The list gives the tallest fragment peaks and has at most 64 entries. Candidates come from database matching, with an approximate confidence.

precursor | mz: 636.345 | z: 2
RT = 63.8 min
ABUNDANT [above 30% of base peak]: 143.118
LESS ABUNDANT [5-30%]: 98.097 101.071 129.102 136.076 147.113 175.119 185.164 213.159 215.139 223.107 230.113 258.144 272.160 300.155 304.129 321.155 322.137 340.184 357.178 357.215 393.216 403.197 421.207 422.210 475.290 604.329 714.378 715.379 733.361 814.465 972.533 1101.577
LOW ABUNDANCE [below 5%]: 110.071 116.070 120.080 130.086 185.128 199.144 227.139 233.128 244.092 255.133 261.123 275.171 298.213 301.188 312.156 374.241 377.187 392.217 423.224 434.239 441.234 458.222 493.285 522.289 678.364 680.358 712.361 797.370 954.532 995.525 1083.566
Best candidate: (cam)-IEGTPLETVQK, 85%
Modifications: carbamidomethylation on the N-terminus
Monoisotopic mass: 1270.6769 Da
Share of listed intensity explained: 54%
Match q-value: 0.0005
Protein match: NADH dehydrogenase [ubiquinone] 1 beta subcomplex subunit 3 (Ndufb3, Q9CQZ6)
Protein's organism: Mus musculus
Measured neutral mass: 1270.675 Da
Fragment matches:
- 101.07: Imm-Q
- 129.10: y1-H2O
- 130.09: y1-NH3
- 143.12: a1
- 147.11: y1
- 258.14: y2-NH3
- 272.16: a2
- 275.17: y2
- 300.16: b2
- 340.18: int PLE
- 357.18: b3
- 357.22: y3-NH3
- 374.24: y3
- 441.23: int TPLE
- 458.22: b4
- 475.29: y4
- 604.33: y5
- 814.47: y7
- 954.53: y9-H2O
- 972.53: y9
- 1083.57: y10-H2O
- 1101.58: y10

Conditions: Taxonomy: Mus musculus. Protein cleavage by trypsin. How were the spectra acquired? On Q Exactive Plus, using HCD.